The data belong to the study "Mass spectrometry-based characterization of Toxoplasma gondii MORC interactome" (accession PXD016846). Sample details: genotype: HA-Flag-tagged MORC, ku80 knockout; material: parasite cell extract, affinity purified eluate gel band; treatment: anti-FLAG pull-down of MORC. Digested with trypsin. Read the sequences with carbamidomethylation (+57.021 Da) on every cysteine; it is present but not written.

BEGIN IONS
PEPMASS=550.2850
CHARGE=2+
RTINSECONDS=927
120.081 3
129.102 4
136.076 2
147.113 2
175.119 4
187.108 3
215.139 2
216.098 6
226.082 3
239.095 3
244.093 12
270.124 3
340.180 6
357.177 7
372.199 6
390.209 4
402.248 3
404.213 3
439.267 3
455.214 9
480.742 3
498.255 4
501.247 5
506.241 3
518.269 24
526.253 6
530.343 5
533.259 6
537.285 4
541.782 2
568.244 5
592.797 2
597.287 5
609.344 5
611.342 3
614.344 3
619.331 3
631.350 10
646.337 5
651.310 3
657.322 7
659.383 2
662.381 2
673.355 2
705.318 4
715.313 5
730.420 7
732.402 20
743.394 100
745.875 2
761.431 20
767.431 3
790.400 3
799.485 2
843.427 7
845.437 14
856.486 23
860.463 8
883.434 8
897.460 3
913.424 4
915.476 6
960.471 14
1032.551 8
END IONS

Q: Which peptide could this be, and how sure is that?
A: NELPLEDAAK (near certain, 99%)

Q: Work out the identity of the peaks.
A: 743.394: y(7), 856.486: y(8), 244.093: b(2), 455.214: int(PLED), 357.177: b(3), 216.098: a(2), 533.259: y(5), 526.253: int(PLEDA), 372.199: y(7)++, 597.287: int(PLEDAA), 646.337: y(6), 129.102: y(1)-H2O, 404.213: y(4), 226.082: b(2)-H2O, 147.113: y(1)
Further peaks fit a co-eluting peptide: KYEM(+15.99)FAQTLQQSR, charge 3, m/z 549.27; its peaks: 175.119: y(1), 390.209: y(3), 518.269: y(4), 568.244: b(4), 631.350: y(5), 715.313: b(5), 732.402: y(6), 860.463: y(7)